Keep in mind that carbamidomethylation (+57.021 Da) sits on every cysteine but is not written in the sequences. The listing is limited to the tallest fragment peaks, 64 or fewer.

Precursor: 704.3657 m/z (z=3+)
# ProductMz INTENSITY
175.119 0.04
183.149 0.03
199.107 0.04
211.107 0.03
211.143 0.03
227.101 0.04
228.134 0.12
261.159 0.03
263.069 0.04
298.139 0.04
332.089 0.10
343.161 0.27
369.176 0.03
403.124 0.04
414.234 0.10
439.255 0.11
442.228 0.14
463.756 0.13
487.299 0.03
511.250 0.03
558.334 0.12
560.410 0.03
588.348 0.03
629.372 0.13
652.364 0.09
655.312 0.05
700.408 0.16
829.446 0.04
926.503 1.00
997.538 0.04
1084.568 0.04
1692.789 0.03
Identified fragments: {"175.119": "y1 +R", "487.299": "y5", "558.334": "y6 +A", "629.372": "y7 +A", "700.408": "y8 +A", "829.446": "y9 +E", "926.503": "y10 +P", "463.756": "y10++", "997.538": "y11 +A", "1084.568": "y12 +S", "228.134": "b2 +VQ", "343.161": "b3 +D", "442.228": "b4 +V", "652.364": "b6 +PI", "211.107": "b2-NH3", "414.234": "a4", "183.149": "PI-CO internal", "199.107": "PE-CO internal", "211.143": "PI internal", "227.101": "PE internal", "263.069": "DM[+15.9949] internal", "298.139": "APE internal", "369.176": "APEA internal", "439.255": "PIID internal", "511.250": "PEAAAA internal"}
Proposed sequence: VQDVPIIDM[+15.9949]SAPEAAAAAAVR
P(correct): 99%
Precursor mass error: +1.1 ppm
Explained intensity: 91%
Source protein: Uncharacterized protein (CHLRE_10g466700v5, A8I1T0)
Species: Chlamydomonas reinhardtii

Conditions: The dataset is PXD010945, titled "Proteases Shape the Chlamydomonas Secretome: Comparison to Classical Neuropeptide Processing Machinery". organism=Chlamydomonas reinhardtii. Conditions of this sample: material: soluble secretome of mating gametes; extract: SDS-PAGE gel slice, tryptic digest. The proteins were cleaved with trypsin. Instrument of acquisition: Orbitrap Fusion.